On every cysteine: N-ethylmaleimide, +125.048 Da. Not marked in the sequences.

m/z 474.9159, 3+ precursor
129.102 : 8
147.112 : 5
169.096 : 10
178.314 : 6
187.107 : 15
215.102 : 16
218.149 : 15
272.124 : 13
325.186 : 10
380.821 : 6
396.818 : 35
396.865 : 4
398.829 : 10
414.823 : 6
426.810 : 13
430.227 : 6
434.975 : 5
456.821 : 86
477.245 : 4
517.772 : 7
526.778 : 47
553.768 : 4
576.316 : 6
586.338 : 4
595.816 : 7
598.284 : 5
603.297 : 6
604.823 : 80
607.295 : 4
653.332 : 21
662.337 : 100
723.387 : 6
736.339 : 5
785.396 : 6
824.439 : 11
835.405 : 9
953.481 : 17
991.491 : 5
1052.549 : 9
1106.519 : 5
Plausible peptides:
1. VN(deam)GVVETHRPDAK - very strong
Mass error: -0.3 ppm
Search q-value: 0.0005
Order not fixed by the main ion series: P10-D11
Fragment matches: 129.10: y1-H2O, 147.11: y1, 187.11: a2, 215.10: b2, 218.15: y2, 272.12: b3, 430.23: y4, 477.25: y8 2+, 517.77: y9-H2O 2+, 526.78: y9 2+, 576.32: y10 2+, 586.34: y5, 595.82: y11-H2O 2+, 603.30: b11 2+, 604.82: y11 2+, 653.33: y12-H2O 2+, 662.34: y12 2+, 723.39: y6, 824.44: y7, 953.48: y8, 1052.55: y9

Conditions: Species listed for the study: Yarrowia lipolytica and Rhodotorula toruloides. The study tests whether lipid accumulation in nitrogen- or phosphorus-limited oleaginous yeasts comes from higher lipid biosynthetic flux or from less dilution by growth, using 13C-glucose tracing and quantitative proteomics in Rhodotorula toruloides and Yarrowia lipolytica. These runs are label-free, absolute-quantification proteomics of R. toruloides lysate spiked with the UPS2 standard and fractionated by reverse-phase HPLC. The sample: strain: IFO0880; material: cells; method: label-free data-dependent acquisition, Orbitrap Fusion Lumos. Proteins were subjected to digestion with trypsin. The fragments were produced by HCD.